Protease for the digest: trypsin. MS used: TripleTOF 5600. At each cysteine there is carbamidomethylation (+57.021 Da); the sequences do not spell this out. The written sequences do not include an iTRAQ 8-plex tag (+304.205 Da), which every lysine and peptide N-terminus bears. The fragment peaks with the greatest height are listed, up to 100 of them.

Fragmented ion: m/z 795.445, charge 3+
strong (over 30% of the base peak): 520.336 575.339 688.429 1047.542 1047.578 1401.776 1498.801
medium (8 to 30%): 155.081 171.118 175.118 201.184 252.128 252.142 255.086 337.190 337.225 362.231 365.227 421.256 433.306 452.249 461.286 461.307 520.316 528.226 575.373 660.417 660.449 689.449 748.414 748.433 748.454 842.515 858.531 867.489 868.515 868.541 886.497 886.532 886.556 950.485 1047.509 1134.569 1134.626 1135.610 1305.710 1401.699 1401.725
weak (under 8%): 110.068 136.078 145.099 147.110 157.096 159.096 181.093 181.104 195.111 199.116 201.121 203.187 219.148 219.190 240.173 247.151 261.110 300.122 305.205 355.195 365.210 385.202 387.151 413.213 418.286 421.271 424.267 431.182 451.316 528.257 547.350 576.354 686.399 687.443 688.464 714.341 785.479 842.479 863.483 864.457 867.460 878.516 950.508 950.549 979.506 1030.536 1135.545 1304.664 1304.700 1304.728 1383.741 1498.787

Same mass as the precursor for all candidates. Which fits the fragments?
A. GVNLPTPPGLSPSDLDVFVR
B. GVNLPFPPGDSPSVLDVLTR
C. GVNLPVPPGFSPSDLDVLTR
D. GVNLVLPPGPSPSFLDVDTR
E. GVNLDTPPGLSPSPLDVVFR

A. In terms of matched b and y ions, the counts are 16 for A, 6 for B, 6 for C, 5 for D and 9 for E.

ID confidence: confident
Fragment matches: y(1) 175.118, y(3) 421.256, y(4) 520.316, y(6) 748.433, y(8) 950.485, y(9) 1047.542, y(10) 1134.569, y(12) 1304.700, y(13) 1401.725, y(14) 1498.787, b(1) 362.231, b(2) 461.307, b(3) 575.339, b(4) 688.429, b(5) 785.479, b(6) 886.532, y(9)-NH3 1030.536, y(13)-H2O 1383.741, b(6)-H2O 868.515, a(2) 433.306, a(3) 547.350, a(6) 858.531, int PGLS 355.195, int SPSD 387.151, int PPGLS 452.249, int PSDLD 528.226